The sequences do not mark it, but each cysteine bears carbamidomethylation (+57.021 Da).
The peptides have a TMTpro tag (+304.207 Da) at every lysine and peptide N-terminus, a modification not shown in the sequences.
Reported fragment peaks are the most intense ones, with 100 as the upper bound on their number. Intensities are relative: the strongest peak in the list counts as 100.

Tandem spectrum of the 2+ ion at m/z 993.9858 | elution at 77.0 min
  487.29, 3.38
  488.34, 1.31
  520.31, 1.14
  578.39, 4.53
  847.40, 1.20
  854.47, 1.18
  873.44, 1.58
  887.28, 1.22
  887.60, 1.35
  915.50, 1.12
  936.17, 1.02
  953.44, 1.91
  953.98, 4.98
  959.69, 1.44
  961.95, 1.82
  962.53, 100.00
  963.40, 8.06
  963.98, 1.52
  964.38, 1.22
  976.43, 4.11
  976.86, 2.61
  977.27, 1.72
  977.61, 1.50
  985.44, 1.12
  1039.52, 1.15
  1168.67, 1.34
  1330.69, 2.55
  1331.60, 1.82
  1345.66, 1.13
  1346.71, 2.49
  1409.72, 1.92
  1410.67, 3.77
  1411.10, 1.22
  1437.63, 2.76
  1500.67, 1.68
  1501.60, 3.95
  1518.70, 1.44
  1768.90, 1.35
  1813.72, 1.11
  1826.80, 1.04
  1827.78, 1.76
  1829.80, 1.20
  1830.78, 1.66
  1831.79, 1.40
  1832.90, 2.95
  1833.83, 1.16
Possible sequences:
* TGDQFWQM(ox)ADQLAR [toss-up]
Precursor neutral mass: 1985.957 Da
Matched peaks:
487.29  y4+
578.39  b3+ +TGD
488.34  y4+ 13C

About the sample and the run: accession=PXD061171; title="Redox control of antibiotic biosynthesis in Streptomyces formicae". In terms of species, the sample is from Streptomyces formicae. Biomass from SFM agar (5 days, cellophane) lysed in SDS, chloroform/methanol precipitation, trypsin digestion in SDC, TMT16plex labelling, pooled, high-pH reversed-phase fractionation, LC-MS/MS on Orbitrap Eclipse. Recorded for this sample: material: whole-cell biomass; medium: SFM agar; time: 5 days growth. The sample was digested using trypsin. For these measurements the instrument was Orbitrap Eclipse and fragmentation was done by CID. Fragments were measured at unit resolution, so match them within 0.5 m/z.